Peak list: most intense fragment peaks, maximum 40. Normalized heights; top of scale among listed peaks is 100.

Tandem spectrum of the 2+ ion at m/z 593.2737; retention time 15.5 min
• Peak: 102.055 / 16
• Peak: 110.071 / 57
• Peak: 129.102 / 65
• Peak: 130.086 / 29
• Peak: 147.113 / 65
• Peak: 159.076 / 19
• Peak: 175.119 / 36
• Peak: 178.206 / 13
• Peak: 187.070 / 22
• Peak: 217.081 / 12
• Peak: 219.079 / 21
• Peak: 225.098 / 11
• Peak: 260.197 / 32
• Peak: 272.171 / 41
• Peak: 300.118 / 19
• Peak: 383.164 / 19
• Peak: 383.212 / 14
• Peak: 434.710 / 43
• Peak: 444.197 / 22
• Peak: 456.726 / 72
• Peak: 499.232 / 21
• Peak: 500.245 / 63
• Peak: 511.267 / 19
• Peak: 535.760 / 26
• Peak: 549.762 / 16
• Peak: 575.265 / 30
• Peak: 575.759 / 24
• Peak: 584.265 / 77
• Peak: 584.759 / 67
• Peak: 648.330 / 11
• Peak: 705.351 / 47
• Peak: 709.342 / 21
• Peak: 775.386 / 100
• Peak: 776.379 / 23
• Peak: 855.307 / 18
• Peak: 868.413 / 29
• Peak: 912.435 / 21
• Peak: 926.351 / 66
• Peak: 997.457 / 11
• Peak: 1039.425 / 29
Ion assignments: 175.119 -> y(1) +R, 383.212 -> y(3) +AH, 511.267 -> y(4) +Q, 648.330 -> y(5) +H, 705.351 -> y(6) +G, 868.413 -> y(7) +Y, 434.710 -> y(7)++, 997.457 -> y(8) +E, 499.232 -> y(8)++, 300.118 -> b(3)-H2O, 584.265 -> parent-H2O++, 584.759 -> parent-NH3++, 102.055 -> Imm-E, 110.071 -> Imm-H
Leading candidate: STEYGHQAHR
Probability correct: 99%
Modifications: none; Formula: C49H72N18O17; Calculated mass: 1184.5323 Da; Cleavages seen: 7 of 9; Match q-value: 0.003; Precursor neutral mass: 1184.533 Da

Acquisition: The sample: run type: standard; material: synthetic tryptic peptide pool. Fragmentation was carried out by HCD, with Orbitrap Fusion ETD as the instrument. The peptides are synthetic standards.